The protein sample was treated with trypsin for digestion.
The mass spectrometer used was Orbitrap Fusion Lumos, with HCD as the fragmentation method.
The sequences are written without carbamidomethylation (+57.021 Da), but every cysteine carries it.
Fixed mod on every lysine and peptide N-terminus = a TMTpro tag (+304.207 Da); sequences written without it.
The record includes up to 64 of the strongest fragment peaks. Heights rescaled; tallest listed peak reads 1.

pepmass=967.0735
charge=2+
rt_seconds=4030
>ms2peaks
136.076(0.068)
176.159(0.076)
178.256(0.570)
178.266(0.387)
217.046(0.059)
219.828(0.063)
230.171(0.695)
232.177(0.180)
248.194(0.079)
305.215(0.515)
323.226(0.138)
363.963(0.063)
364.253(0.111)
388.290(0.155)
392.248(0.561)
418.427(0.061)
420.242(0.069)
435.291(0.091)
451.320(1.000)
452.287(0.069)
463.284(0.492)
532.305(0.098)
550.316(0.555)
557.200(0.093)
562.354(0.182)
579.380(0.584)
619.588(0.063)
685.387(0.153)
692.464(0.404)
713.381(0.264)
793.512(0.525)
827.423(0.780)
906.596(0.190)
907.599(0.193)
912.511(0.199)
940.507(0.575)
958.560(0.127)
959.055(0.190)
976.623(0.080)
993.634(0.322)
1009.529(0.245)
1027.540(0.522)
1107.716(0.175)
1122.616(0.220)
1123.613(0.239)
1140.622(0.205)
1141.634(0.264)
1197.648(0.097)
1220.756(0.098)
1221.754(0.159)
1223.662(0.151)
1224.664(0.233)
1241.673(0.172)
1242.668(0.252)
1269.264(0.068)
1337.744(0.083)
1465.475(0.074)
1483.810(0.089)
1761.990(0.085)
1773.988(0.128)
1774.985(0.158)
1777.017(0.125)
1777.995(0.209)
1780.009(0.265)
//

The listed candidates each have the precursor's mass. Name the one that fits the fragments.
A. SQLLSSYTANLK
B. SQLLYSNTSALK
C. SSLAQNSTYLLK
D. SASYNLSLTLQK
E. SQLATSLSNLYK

D
Matching the b and y ions to the spectrum gives 2 for A, 2 for B, 2 for C, 16 for D and 2 for E.

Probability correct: 0.90
Peak labels:
136.076  imm(Y)
305.215  whole tag
364.253  a1
392.248  b1
435.291  a2
451.320  y1
463.284  b2
532.305  b3-18
550.316  b3
562.354  y2-17
579.380  y2
685.387  a4
692.464  y3
713.381  b4
793.512  y4
827.423  b5
906.596  y5
907.599  y5 isotope
912.511  a6
940.507  b6
958.560  parent-17^2+
959.055  parent-17^2+ isotope
993.634  y6
1009.529  b7-18
1027.540  b7
1122.616  b8-18
1123.613  b8-18 isotope
1140.622  b8
1141.634  b8 isotope
1220.756  y8
1223.662  b9-18
1241.673  b9
1242.668  b9 isotope